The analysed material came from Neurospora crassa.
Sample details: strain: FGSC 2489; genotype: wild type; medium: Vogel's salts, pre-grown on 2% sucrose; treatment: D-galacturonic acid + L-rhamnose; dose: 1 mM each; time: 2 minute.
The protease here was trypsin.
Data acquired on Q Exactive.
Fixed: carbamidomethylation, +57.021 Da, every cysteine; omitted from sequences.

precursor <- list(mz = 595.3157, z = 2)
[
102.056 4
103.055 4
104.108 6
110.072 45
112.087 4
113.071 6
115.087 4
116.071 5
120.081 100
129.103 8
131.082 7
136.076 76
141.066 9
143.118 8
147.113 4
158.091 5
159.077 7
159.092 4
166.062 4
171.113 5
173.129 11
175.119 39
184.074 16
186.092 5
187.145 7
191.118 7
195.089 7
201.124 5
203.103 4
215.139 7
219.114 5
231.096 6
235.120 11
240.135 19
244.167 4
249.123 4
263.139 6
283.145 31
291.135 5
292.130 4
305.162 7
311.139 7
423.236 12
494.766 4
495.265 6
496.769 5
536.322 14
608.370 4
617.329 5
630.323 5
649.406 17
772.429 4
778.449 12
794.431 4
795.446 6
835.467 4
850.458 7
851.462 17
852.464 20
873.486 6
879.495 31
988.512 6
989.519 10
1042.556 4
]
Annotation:
120.081 imm(F)
136.076 imm(Y)
175.119 y1
283.145 a2
879.495 y7
649.406 y5
536.322 y4
778.449 y6
215.139 internal-LT
305.162 y2-NH3
311.139 b2
187.145 internal-LT-CO
231.096 internal-TE
158.091 y1-NH3
1042.556 y8
102.056 imm(E)
112.087 imm(R-NH3)
203.103 internal-TE-CO
Best candidate: FYTELTLFR (confidence 99%)
Chemical formula: C58H84N12O15
Mass error: -0.9 ppm
Intensity explained: 51%
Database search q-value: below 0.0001
Source protein: R3H domain-containing protein (NCU05343, V5IP92)
Neutral mass: 1188.617 Da
Residues the ladder does not order: T6-F8